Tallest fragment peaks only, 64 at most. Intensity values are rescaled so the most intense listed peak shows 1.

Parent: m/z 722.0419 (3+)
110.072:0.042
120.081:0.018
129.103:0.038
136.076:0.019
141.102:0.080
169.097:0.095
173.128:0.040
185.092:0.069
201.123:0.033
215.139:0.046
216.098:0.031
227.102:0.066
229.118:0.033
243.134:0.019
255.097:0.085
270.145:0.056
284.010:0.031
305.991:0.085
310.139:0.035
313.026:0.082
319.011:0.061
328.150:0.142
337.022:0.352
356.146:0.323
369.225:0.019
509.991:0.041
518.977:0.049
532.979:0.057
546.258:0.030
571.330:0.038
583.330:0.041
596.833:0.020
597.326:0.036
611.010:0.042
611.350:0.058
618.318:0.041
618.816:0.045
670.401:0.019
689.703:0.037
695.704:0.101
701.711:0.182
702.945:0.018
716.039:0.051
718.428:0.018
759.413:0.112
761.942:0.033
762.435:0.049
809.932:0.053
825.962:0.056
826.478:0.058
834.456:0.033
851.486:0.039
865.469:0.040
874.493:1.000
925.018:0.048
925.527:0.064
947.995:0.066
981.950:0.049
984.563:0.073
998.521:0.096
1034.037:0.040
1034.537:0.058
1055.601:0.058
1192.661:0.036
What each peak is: 571.330 y5, 670.401 y6 +V, 984.563 y10, 1055.601 y11 +A, 1192.661 y12 +H, 596.833 y12^2, 759.413 y15^2 +PEV, 809.932 y16^2 +T, 947.995 y18^2 +FE, 998.521 y19^2 +T, 1034.037 y20^2 +A, 169.097 b2 +PA, 270.145 b3 +T, 546.258 b5 +FE, 141.102 a2, 716.039 precursor-18^3, 216.098 internal-GTG, 310.139 internal-ETP-18, 328.150 internal-ETP, 110.072 imm H, 120.081 imm F, 1034.537 y20^2 iso1
Proposed sequence: PATFETPEVHAGTGVVGNKPR [99%]
Modifications: none | Chemical formula: C95H150N28O30 | Matched intensity: 26% | Bonds covered: 10 of 20 | Neutral mass: 2163.104 Da

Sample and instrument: The sample analysed here came from Homo sapiens. Ion dissociation was performed by HCD.